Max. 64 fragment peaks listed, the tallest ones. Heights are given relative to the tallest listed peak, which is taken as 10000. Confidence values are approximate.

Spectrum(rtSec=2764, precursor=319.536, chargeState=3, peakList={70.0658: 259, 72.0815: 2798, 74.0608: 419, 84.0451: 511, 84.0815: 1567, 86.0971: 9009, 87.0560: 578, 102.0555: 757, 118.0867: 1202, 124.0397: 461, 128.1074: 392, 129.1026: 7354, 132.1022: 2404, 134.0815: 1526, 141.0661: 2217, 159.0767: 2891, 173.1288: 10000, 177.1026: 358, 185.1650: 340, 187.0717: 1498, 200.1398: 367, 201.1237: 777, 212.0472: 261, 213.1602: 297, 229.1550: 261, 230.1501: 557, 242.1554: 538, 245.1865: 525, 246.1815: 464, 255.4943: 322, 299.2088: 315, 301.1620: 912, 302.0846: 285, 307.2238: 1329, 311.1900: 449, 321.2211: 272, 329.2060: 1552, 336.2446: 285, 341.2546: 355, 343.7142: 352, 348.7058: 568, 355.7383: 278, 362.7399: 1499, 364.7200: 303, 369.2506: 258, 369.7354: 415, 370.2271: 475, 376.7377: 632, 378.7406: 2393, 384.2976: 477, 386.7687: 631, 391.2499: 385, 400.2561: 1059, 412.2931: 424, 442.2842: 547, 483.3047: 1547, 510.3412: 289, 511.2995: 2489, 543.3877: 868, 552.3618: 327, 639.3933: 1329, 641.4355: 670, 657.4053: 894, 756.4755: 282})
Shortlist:
  SLSGRPLKV - 0.85
  another sequence or form - 0.15
Theoretical neutral mass: 955.5815 Da
Cleavages seen: 3 of 8
Protein match: Heterogeneous nuclear ribonucleoprotein M (HNRNPM, P52272)
Protein positions: 136-144
Measured neutral mass: 955.586 Da
Residues whose order the peaks leave open: S1-L2, S3-L7
Fragment ions:
imm(P) 70.07
imm(V) 72.08
imm(K-NH3) 84.08
imm(L/I) 86.10
y1 118.09
a2 173.13
b2 201.12
y2-NH3 229.16
y2 246.18
internal-SGR 301.16
y3-H2O 341.25
y7-H2O++ 369.74
y7-NH3++ 370.23
y7++ 378.74
y7 756.48

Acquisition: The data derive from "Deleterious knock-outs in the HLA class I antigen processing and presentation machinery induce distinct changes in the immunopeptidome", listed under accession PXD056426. The specimen is from Homo sapiens. Conditions of this sample: strain: HAP1; material: cultured cells; extract: HLA class I immunopeptides (W6/32 immunoprecipitation). No digest: the peptides were measured without adding a protease. Instrument = Q Exactive HF; fragmentation = HCD.